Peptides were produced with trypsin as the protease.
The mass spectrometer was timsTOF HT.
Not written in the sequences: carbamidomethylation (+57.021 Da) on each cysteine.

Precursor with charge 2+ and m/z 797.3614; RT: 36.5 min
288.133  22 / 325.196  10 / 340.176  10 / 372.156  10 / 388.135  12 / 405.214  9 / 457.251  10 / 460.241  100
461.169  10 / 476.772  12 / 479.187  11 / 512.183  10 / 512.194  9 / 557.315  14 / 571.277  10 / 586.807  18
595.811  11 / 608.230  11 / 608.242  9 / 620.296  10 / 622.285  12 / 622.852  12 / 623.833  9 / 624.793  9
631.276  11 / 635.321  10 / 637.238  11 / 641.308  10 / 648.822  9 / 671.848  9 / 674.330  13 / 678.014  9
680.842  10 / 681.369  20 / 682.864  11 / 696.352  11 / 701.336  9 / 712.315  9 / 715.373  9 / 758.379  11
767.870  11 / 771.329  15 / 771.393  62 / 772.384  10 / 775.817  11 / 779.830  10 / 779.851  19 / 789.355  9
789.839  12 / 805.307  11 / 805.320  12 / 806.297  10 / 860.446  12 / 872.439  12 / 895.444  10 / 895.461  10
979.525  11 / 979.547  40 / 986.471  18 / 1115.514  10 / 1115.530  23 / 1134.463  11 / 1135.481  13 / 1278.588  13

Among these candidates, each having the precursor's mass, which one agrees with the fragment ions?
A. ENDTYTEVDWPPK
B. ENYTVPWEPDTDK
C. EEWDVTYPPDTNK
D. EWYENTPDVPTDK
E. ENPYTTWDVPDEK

(D)
Matched b and y ions stand at 0 for A, 0 for B, 0 for C, 10 for D and 0 for E.

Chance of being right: 99%
Fragment matches: a2 288.13, y4 460.24, b3 479.19, b4 608.23, y11-NH3 2+ 631.28, y6 674.33, y7 771.39, b6-H2O 805.32, b6-NH3 806.30, y8 872.44, y9 986.47, y10 1115.51, b9 1134.46, y11 1278.59